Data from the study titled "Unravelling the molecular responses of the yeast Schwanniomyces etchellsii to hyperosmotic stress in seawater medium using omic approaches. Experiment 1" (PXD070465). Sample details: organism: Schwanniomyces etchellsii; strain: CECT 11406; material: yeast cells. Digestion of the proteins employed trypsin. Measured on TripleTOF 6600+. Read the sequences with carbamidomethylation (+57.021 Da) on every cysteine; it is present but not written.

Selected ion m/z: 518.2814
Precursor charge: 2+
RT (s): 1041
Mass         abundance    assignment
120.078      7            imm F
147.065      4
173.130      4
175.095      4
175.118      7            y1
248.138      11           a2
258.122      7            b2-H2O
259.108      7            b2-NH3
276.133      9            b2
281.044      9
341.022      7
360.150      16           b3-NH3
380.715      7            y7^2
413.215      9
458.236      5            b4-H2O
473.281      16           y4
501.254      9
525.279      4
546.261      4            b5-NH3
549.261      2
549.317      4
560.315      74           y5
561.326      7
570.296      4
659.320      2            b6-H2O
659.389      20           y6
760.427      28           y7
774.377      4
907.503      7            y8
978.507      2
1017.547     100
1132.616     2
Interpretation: QFTVSNLAR
Estimated confidence: firm, 99%
Not ruled out: -
Mods: none; Calculated mass: 1034.5509 Da; Mass error: -2.6 ppm; Share of listed intensity explained: 56%; Observed mass: 1034.548 Da; Residues whose order the peaks leave open: N6-A8